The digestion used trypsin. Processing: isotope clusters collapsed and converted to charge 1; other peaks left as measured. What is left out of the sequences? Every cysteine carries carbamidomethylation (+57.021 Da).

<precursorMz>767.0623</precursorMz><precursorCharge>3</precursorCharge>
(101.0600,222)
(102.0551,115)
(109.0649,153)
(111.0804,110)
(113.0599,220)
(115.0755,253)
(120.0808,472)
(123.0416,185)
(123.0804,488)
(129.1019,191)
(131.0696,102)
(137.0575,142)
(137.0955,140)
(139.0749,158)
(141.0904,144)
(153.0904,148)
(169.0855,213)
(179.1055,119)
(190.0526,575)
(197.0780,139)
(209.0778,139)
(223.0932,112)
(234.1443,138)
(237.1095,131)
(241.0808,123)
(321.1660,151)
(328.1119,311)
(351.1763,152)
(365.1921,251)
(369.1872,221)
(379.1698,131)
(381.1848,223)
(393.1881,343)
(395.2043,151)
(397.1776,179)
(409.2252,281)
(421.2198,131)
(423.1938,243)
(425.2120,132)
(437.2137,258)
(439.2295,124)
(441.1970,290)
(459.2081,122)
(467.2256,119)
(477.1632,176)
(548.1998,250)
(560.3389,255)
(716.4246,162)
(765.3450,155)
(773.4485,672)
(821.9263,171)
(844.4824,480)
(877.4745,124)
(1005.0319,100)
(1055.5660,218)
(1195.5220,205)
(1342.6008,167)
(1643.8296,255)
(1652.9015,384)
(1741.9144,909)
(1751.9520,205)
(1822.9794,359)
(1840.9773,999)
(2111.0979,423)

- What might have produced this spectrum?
  #1 [Acetyl]-M[Oxidation]TDAAVSFAKDFLAGGVAAAISK [99%]

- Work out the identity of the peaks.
  234.1443 (y2 +SK), 560.3389 (y6), 716.4246 (y8 +GV), 773.4485 (y9 +G), 844.4824 (y10 +A), 1652.9015 (y17), 1751.9520 (y18 +V), 1822.9794 (y19 +A), 1005.0319 (y21^2+ +DA), 1055.5660 (y22^2+ +T), 190.0526 (b1 +[Acetyl]-M[Oxidation]), 477.1632 (b4 +TDA), 548.1998 (b5 +A), 1195.5220 (b11), 1342.6008 (b12 +F), 129.1019 (y1-H2O), 109.0649 (y2-NH3^2+), 120.0808 (Imm-F)

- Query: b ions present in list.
  b1, b4, b5, b11 and b12.

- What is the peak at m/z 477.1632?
  Peak m/z 477.1632 -> b4: the first 4 residues (MTDA), charge 1+.